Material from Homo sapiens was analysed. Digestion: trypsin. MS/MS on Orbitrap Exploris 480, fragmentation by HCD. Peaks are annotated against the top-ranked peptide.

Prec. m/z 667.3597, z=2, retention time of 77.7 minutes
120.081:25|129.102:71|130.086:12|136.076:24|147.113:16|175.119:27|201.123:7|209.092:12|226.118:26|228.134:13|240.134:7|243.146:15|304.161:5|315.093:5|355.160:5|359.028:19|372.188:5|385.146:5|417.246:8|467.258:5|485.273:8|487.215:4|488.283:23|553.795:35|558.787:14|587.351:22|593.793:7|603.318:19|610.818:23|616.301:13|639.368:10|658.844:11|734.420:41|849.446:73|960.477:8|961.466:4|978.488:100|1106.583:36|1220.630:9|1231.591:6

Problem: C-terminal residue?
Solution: R, that is, arginine.

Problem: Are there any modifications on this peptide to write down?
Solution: No, none.

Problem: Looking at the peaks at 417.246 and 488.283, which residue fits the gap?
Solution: The residue matching the gap of 71.037 is alanine (A), residue mass 71.037.

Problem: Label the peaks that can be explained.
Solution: 120.081: immonium F | 175.119: y1 | 228.134: b2 | 243.146: int. NK | 304.161: y2 | 372.188: int. NKE | 417.246: y3 | 467.258: b4-H2O | 485.273: b4 | 487.215: int. NKED | 488.283: y4 | 553.795: y9^2+ | 587.351: y5 | 610.818: y10^2+ | 658.844: parent-NH3^2+ | 734.420: y6 | 849.446: y7 | 960.477: y8-H2O | 961.466: y8-NH3 | 978.488: y8 | 1106.583: y9 | 1220.630: y10

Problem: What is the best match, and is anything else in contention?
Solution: INKEDFVALER, firm, 99%

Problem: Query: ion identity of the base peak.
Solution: The peak at m/z 978.488 comes from y8, that is, the last 8 residues (EDFVALER), charge 1+.